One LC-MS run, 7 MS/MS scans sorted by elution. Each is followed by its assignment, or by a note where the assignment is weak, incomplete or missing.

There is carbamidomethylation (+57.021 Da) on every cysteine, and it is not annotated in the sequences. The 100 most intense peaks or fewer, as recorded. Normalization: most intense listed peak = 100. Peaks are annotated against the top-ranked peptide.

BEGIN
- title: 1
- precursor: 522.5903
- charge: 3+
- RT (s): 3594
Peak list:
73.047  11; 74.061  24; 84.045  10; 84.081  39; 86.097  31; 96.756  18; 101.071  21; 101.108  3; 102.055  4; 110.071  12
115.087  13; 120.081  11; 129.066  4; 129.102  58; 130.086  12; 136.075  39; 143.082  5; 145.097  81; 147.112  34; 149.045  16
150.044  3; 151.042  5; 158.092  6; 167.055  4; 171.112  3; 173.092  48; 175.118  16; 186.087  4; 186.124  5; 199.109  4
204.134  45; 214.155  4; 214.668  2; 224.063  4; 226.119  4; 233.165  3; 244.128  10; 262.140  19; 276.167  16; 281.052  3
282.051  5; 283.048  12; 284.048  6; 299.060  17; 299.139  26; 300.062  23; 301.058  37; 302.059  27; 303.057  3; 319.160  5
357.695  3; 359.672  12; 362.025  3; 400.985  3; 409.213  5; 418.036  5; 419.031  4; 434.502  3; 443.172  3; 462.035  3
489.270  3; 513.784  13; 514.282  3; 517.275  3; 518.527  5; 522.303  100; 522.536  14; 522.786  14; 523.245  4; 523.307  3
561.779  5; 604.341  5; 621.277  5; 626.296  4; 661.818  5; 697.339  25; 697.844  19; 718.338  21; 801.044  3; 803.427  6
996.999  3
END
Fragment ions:
147.112 y1
74.061 y1^2+
204.134 y2
319.160 y3
489.270 y5
561.779 y10^2+
626.296 y11^2+
661.818 y12^2+
697.339 y13^2+
173.092 b2
244.128 b3
129.102 y1-18
130.086 y1-17
186.124 y2-18
226.119 b3-18
145.097 a2
115.087 int(AA-28)
143.082 int(AA)
158.092 int(AN-28)
171.112 int(GL)
186.087 int(AN)
84.045 Imm-E-18
84.081 Imm-K-17
86.097 Imm-L/I
101.108 Imm-K
102.055 Imm-E
136.075 Imm-Y
697.844 y13^2+ M+1
Possible identities:
#1 TAAAEANREYGLDGK: secure
Calculated monoisotopic mass: 1564.7481 Da

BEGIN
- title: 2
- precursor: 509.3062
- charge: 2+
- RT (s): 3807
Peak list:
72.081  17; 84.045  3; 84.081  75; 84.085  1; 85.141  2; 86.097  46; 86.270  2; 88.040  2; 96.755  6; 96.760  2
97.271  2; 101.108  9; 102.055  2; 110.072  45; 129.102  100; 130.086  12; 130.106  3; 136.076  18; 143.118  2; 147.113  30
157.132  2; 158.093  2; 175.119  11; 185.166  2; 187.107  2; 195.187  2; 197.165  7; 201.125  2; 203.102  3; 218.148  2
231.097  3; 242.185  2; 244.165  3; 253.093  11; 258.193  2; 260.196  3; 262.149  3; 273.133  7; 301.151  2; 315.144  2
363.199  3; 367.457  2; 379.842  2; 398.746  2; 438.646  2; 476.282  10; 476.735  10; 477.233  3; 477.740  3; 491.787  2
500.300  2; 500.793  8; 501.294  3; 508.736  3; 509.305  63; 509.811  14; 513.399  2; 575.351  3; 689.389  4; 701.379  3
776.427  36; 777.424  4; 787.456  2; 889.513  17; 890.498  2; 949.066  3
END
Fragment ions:
175.119 y1
262.149 y2
363.199 y3
476.282 y4
575.351 y5
689.389 y6
776.427 y7
889.513 y8
242.185 b2
158.093 y1-17
101.108 a1
500.300 parent-18^2+
500.793 parent-17^2+
509.305 parent^2+
301.151 int(SNV)
72.081 Imm-V
84.081 Imm-K-17
86.097 Imm-L/I
501.294 parent-17^2+ M+1
509.811 parent^2+ M+1
777.424 y7 M+1
Possible identities:
#1 KLSNVLTSR: secure
Calculated monoisotopic mass: 1016.5978 Da

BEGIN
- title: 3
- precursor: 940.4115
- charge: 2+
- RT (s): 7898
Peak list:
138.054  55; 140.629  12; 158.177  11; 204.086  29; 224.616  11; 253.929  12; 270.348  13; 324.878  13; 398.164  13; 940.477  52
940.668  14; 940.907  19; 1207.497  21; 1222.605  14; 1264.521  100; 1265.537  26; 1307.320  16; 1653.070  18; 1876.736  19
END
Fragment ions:
1207.497 y11
1264.521 y12
398.164 b5-18
Possible identities:
#1 GATDASIGGDDESEASELR: uncertain

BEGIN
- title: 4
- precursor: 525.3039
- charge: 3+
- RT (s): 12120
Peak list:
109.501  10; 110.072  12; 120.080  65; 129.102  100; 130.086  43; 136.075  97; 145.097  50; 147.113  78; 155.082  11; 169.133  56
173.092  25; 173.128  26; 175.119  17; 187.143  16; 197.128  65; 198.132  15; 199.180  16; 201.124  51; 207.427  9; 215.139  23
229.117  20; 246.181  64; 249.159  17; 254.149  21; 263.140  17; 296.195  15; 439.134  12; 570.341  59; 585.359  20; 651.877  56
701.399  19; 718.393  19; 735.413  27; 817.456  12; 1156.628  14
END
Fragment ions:
147.113 y1
246.181 y2
585.359 y5
570.341 y10^2+
651.877 y11^2+
173.092 b2
129.102 y1-18
130.086 y1-17
155.082 b2-18
254.149 b3-18
145.097 a2
173.128 int(TV-28)
201.124 int(TV)
229.117 int(EV)
263.140 int(VY)
136.075 Imm-Y
Possible identities:
#1 ATVYILGRDPIEVK: probable
Calculated monoisotopic mass: 1572.8875 Da

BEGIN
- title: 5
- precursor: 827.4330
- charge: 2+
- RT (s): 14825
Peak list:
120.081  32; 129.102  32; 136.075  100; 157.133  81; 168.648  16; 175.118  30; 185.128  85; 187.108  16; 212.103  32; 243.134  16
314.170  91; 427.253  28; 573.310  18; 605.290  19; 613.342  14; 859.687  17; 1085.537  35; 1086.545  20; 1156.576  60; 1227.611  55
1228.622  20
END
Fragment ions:
175.118 y1
1085.537 y9
1156.576 y10
1227.611 y11
185.128 b2
314.170 b3
427.253 b4
157.133 a2
243.134 int(IE)
120.081 Imm-F
136.075 Imm-Y
1086.545 y9 M+1
1228.622 y11 M+1
Possible identities:
#1 AIELAANYNGITFTR: probable
Calculated monoisotopic mass: 1652.8522 Da

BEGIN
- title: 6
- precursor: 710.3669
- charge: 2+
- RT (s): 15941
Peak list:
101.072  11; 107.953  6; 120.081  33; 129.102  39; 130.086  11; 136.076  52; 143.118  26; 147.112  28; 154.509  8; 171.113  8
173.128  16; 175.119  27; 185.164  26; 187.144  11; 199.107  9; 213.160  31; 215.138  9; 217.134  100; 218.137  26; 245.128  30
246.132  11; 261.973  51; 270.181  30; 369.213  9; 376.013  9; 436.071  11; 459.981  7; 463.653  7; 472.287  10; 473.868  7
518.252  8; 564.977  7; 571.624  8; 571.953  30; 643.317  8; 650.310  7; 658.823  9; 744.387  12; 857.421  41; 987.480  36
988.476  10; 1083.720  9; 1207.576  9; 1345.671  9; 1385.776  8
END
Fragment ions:
175.119 y1
987.480 y8
1207.576 y10
213.160 b2
270.181 b3
185.164 a2
136.076 Imm-Y
988.476 y8 M+1
Possible identities:
#1 IVGYPLDSVWDR: probable
Calculated monoisotopic mass: 1418.7194 Da

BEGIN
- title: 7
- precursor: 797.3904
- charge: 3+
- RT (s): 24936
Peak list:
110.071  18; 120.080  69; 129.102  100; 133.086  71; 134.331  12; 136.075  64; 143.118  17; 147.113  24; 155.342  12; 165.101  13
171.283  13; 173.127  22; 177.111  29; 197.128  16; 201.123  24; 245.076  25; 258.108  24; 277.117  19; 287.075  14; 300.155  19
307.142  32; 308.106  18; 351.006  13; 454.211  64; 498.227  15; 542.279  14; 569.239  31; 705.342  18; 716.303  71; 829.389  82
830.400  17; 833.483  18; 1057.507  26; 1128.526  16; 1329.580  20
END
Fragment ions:
147.113 y1
307.142 y2
454.211 y3
569.239 y4
716.303 y5
829.389 y6
1057.507 y8
1128.526 y9
129.102 y1-18
173.127 int(SI-28)
201.123 int(SI)
245.076 int(DE)
258.108 int(QE)
300.155 int(LAD)
308.106 int(FC)
120.080 Imm-F
136.075 Imm-Y
Possible identities:
#1 YKGVDESIQELADILFDFCK: probable
Calculated monoisotopic mass: 2389.1512 Da

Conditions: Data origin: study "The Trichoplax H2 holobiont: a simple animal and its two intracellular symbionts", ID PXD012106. The sample was taken from Trichoplax sp. H2. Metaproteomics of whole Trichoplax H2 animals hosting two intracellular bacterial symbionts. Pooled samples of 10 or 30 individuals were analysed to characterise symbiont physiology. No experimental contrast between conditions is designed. Experimental condition: material: whole animals. Protease for the digest: trypsin. Fragmentation: HCD; instrument: Q Exactive.